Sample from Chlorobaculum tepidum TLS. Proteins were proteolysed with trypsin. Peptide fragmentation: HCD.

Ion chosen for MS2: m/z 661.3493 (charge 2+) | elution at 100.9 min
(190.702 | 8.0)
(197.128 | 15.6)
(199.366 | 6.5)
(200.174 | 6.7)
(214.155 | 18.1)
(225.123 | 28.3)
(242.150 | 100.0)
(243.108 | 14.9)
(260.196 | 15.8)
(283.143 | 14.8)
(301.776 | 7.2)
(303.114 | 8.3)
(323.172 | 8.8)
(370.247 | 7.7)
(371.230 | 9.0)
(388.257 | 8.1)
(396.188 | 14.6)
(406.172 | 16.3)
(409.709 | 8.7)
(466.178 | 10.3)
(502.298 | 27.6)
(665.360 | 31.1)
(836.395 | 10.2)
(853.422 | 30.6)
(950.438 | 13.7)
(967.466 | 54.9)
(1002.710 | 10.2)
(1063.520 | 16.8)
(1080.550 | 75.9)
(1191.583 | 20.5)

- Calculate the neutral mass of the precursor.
  It is 1320.684 Da, since (m/z − 1.00728) × 2 gives that value.

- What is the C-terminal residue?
  That is lysine (K).

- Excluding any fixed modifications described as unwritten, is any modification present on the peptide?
  No reportable modification.

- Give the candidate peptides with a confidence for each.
  IQLNGMYNQIK
Est. probability: 99%

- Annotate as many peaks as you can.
  a(2) 214.155, b(2)-NH3 225.123, b(2) 242.150, internal NQ 243.108, y(2) 260.196, internal NGM 303.114, y(3)-H2O 370.247, y(3)-NH3 371.230, y(3) 388.257, internal YNQ 406.172, internal NGMY 466.178, y(4) 502.298, y(5) 665.360, y(7)-NH3 836.395, y(7) 853.422, y(8)-NH3 950.438, y(8) 967.466, y(9)-NH3 1063.520, y(9) 1080.550, y(10)-NH3 1191.583

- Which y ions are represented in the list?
  y2, y3, y4, y5, y7, y8 and y9.

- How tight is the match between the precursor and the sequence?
  The mass error is -1.5 ppm, as the calculated m/z is 661.3503.

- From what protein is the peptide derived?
  Photosystem P840 reaction center, large subunit (CT2020, Q8KAY0), residues 398 to 408.

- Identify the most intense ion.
  m/z 242.150 is b(2): the first 2 residues (IQ), charge 1+.